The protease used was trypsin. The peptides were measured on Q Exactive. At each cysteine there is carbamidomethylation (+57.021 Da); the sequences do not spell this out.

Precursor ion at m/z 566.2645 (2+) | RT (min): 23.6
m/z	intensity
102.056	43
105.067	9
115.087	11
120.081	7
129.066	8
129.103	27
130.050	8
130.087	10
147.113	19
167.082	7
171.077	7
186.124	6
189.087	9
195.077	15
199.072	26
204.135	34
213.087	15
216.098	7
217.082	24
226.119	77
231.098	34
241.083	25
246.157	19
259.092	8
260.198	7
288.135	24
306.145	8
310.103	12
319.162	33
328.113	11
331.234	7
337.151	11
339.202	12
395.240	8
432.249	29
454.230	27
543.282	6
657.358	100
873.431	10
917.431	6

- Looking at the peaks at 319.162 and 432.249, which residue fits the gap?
  The interval measures 113.087 and matches leucine or isoleucine (L/I), residue mass 113.084.

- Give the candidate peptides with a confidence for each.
  - EESEPQIDGK: very high

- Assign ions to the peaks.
  147.113 [y1], 204.135 [y2], 319.162 [y3], 432.249 [y4], 657.358 [y6], 873.431 [y8], 259.092 [b2], 129.103 [y1-H2O], 130.087 [y1-NH3], 186.124 [y2-H2O], 543.282 [y5-NH3], 241.083 [b2-H2O], 328.113 [b3-H2O], 102.056 [a1], 231.098 [a2], 189.087 [int(ES-CO)], 199.072 [int(ES-H2O)], 217.082 [int(ES)], 226.119 [int(PQ)], 339.202 [int(PQI)], 454.230 [int(PQID)]

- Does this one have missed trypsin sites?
  The peptide contains none.